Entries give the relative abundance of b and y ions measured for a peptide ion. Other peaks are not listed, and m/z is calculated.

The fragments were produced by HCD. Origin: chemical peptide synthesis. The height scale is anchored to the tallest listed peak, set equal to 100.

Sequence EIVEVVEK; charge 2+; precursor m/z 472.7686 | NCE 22
[
mz 147.113 intensity 11 [y1]
mz 243.134 intensity 20 [b2]
mz 276.155 intensity 17 [y2]
mz 302.171 intensity 1 [y5++]
mz 342.202 intensity 2 [b3]
mz 351.705 intensity 83 [y6++]
mz 375.224 intensity 45 [y3]
mz 408.247 intensity 3 [y7++]
mz 471.245 intensity 1 [b4]
mz 474.292 intensity 56 [y4]
mz 570.313 intensity 1 [b5]
mz 603.335 intensity 100 [y5]
mz 669.382 intensity 1 [b6]
mz 702.403 intensity 86 [y6]
mz 798.424 intensity 1 [b7]
mz 815.487 intensity 1 [y7]
]

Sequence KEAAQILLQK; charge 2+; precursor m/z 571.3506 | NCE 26
[
mz 147.113 intensity 37 [y1]
mz 258.145 intensity 38 [b2]
mz 275.171 intensity 32 [y2]
mz 321.184 intensity 3 [b6++]
mz 329.182 intensity 13 [b3]
mz 377.727 intensity 13 [b7++]
mz 388.255 intensity 33 [y3]
mz 400.219 intensity 9 [b4]
mz 434.269 intensity 7 [b8++]
mz 442.782 intensity 2 [y8++]
mz 498.298 intensity 3 [b9++]
mz 501.340 intensity 29 [y4]
mz 528.278 intensity 10 [b5]
mz 614.424 intensity 20 [y5]
mz 641.362 intensity 31 [b6]
mz 742.482 intensity 20 [y6]
mz 754.446 intensity 44 [b7]
mz 813.519 intensity 26 [y7]
mz 867.530 intensity 50 [b8]
mz 884.556 intensity 100 [y8]
mz 995.588 intensity 34 [b9]
mz 1013.599 intensity 93 [y9]
]

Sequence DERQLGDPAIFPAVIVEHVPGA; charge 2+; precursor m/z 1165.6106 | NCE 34
[
mz 244.129 intensity 20 [y3]
mz 245.077 intensity 1 [b2]
mz 343.198 intensity 8 [y4]
mz 401.178 intensity 4 [b3]
mz 480.257 intensity 5 [y5]
mz 529.237 intensity 2 [b4]
mz 621.809 intensity 14 [b11++]
mz 642.321 intensity 3 [b5]
mz 670.336 intensity 7 [b12++]
mz 699.342 intensity 12 [b6]
mz 705.854 intensity 19 [b13++]
mz 708.367 intensity 1 [y7]
mz 755.388 intensity 35 [b14++]
mz 811.930 intensity 17 [b15++]
mz 814.369 intensity 100 [b7]
mz 821.452 intensity 1 [y8]
mz 861.465 intensity 7 [b16++]
mz 925.986 intensity 4 [b17++]
mz 982.459 intensity 5 [b9]
mz 994.515 intensity 34 [b18++]
mz 1044.050 intensity 25 [b19++]
mz 1088.610 intensity 2 [y11]
mz 1095.543 intensity 21 [b10]
mz 1121.087 intensity 1 [b21++]
mz 1235.678 intensity 1 [y12]
mz 1242.611 intensity 23 [b11]
mz 1410.701 intensity 2 [b13]
mz 1509.770 intensity 1 [b14]
mz 1516.852 intensity 1 [y15]
]

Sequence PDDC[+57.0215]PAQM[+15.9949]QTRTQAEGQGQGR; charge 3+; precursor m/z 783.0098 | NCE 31
[
mz 213.087 intensity 19 [b2]
mz 328.114 intensity 31 [b3]
mz 488.145 intensity 38 [b4]
mz 594.297 intensity 5 [y11++]
mz 602.300 intensity 6 [y6]
mz 644.821 intensity 7 [y12++]
mz 708.851 intensity 8 [y13++]
mz 731.343 intensity 5 [y7]
mz 782.368 intensity 20 [y14++]
mz 802.380 intensity 5 [y8]
mz 846.398 intensity 13 [y15++]
mz 881.916 intensity 10 [y16++]
mz 930.439 intensity 100 [y9]
mz 930.443 intensity 100 [y17++]
mz 1010.458 intensity 20 [y18++]
mz 1067.971 intensity 26 [y19++]
mz 1125.485 intensity 24 [y20++]
]

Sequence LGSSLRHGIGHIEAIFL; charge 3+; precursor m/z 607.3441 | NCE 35
[
mz 132.102 intensity 26 [y1]
mz 171.113 intensity 4 [b2]
mz 258.145 intensity 1 [b3]
mz 279.170 intensity 32 [y2]
mz 404.725 intensity 2 [b8++]
mz 458.261 intensity 1 [b5]
mz 461.267 intensity 1 [b9++]
mz 489.778 intensity 2 [b10++]
mz 535.306 intensity 4 [y10++]
mz 558.307 intensity 81 [b11++]
mz 592.334 intensity 2 [y5]
mz 614.362 intensity 7 [b6]
mz 614.849 intensity 29 [b12++]
mz 679.370 intensity 100 [b13++]
mz 714.889 intensity 80 [b14++]
mz 751.421 intensity 5 [b7]
mz 771.431 intensity 7 [b15++]
mz 808.442 intensity 5 [b8]
mz 825.460 intensity 1 [y15++]
mz 921.526 intensity 8 [b9]
mz 978.548 intensity 11 [b10]
mz 1115.607 intensity 7 [b11]
]